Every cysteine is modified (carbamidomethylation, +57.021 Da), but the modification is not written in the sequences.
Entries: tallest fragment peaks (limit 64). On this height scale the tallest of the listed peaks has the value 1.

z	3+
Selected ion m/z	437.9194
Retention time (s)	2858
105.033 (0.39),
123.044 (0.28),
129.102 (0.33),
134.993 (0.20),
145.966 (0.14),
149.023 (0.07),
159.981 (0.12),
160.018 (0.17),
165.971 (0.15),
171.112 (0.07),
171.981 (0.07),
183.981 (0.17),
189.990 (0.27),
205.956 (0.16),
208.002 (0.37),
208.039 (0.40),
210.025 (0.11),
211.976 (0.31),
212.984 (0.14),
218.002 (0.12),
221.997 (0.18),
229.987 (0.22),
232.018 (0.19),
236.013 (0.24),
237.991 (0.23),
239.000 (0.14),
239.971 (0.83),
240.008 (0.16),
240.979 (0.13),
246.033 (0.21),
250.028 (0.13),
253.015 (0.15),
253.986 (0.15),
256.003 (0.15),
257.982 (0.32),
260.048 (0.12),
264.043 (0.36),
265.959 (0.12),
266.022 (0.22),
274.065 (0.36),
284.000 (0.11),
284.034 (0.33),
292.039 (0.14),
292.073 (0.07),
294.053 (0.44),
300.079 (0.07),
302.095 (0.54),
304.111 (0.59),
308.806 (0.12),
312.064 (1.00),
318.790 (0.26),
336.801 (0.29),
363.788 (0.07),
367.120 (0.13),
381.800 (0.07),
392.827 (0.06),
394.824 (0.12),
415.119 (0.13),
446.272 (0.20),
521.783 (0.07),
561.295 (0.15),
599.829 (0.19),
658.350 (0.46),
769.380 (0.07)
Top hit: IGVGAKQPN[Deamidated]SAIR (probable)
PTMs: deamidation on N9; Molecular formula: C56H98N18O18; Precursor error: +4.4 ppm; Cleavages seen: 6 of 12; Organism: Trypanosoma cruzi; Precursor neutral mass: 1310.736 Da
Assignments:
658.350,y6
446.272,y4
599.829,y12(2+)
561.295,y5
521.783,y10(2+)
171.112,b2
769.380,y7-NH3

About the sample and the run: Species in the dataset: Leishmania tarentolae and Trypanosoma cruzi strain CL Brener. Enzyme: trypsin. Which instrument? Q Exactive.